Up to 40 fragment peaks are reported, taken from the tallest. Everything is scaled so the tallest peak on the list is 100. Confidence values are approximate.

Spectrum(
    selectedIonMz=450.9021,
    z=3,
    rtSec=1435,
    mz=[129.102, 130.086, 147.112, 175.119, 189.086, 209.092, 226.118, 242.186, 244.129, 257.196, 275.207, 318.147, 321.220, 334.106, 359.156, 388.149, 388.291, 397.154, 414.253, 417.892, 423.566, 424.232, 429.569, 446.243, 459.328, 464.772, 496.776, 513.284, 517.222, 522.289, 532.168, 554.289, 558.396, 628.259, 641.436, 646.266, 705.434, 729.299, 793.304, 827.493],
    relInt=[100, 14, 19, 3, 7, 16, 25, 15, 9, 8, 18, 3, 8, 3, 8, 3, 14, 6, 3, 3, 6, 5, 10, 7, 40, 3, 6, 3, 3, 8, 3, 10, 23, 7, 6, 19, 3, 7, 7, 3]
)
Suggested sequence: DKDTGEM(ox)VALKK [confident, 99%]
Calculated mass: 1349.6861 Da; Precursor mass error: -1.2 ppm; Protein's organism: Homo sapiens
Fragment assignments: 129.102 is y(1)-H2O; 130.086 is y(1)-NH3; 147.112 is y(1); 226.118 is b(2)-H2O; 242.186 is int LK; 244.129 is b(2); 257.196 is y(2)-H2O; 275.207 is y(2); 318.147 is int M(ox)VA; 334.106 is int GEM(ox); 359.156 is b(3); 388.149 is b(7)-H2O²⁺; 388.291 is y(3); 397.154 is b(7)²⁺; 429.569 is prec-CH4SO³⁺; 459.328 is y(4); 496.776 is y(9)²⁺; 517.222 is b(5); 522.289 is y(10)-CH4SO²⁺; 554.289 is y(10)²⁺; 558.396 is y(5); 628.259 is b(6)-H2O; 641.436 is y(6)-CH4SO; 646.266 is b(6); 705.434 is y(6); 729.299 is b(7)-CH4SO; 793.304 is b(7); 827.493 is y(8)-CH4SO

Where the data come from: Sampled organism(s): Homo sapiens. Digest: trypsin. Fragmentation type: HCD.